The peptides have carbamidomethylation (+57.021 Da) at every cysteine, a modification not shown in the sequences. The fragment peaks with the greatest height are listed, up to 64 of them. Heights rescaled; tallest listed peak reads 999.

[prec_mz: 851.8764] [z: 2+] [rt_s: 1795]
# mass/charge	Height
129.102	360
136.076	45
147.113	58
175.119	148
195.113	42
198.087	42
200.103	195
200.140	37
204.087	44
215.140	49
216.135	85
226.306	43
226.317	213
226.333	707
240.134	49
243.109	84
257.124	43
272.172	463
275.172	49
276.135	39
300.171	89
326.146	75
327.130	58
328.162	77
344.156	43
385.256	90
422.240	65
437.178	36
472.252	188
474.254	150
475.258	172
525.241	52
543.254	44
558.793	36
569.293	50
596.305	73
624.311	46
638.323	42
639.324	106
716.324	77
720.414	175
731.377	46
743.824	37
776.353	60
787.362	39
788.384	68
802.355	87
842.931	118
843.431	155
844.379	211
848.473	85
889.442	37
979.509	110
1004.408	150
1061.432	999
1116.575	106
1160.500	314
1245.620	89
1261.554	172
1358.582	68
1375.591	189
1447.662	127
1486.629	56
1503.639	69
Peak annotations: 175.119 = y1 | 200.103 = b2 | 243.109 = internal-QN | 257.124 = internal-QQ | 272.172 = y2 | 326.146 = internal-QNT-H2O | 328.162 = b3 | 344.156 = internal-QNT | 472.252 = y4 | 525.241 = b5-H2O | 543.254 = b5 | 624.311 = b6-H2O | 716.324 = y6 | 787.362 = y7 | 844.379 = y8 | 1004.408 = y9 | 1061.432 = y10 | 1160.500 = y11 | 1261.554 = y12 | 1375.591 = y13 | 1486.629 = y14-NH3 | 1503.639 = y14
Interpretation: AQQNTVGCGAEDAEPR
Reliability: 99%
Runners-up: none found
Calculated monoisotopic mass: 1701.7377 Da
Mass error: +0.3 ppm
Backbone bonds with an ion: 12 of 15
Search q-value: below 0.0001
From protein: protein-ribulosamine 3-kinase (Fn3k, D3ZZU8)
Position in protein: 123-138
Protein's organism: Rattus norvegicus
Observed mass: 1701.738 Da

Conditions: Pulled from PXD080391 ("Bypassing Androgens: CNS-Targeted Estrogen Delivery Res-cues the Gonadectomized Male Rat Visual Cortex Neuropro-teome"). Sample species: Rattus norvegicus. Conditions of this sample: strain: Brown Norway; material: visual cortex; treatment: orchiectomy. Digested with trypsin. The instrument was Orbitrap Exploris 480.